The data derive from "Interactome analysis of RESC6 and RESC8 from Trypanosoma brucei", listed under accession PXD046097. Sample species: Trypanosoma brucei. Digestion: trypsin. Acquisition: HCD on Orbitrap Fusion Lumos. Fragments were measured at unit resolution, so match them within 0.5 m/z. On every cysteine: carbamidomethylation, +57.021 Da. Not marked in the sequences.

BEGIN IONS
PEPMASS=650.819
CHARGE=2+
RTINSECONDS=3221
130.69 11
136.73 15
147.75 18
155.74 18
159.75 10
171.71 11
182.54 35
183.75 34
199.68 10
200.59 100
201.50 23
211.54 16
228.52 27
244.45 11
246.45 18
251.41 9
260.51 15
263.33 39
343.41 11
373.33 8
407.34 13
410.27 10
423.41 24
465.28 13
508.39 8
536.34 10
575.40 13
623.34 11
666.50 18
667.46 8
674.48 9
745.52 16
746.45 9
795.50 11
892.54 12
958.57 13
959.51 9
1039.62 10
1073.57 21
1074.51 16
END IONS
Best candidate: NLDYEGWYIK
Certainty: firm
Mods: none
Formula: C62H85N13O18
Monoisotopic mass: 1299.6136 Da
Share of listed intensity explained: 20%
Backbone bonds with an ion: 5 of 9
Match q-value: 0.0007
Protein match: Complex 1 LYR protein domain-containing protein (Tb10.61.1790, Q388C0)
Species: Trypanosoma brucei
Measured neutral mass: 1299.623 Da
Order not shown by the fragments: N1-L2, G6-W7, Y8-K10
Fragment ions:
* 423.41 = y3
* 666.50 = y5
* 795.50 = y6
* 958.57 = y7
* 1073.57 = y8
* 343.41 = b3
* 674.48 = b6-H2O
* 667.46 = y5 M+1
* 959.51 = y7 M+1
* 1074.51 = y8 M+1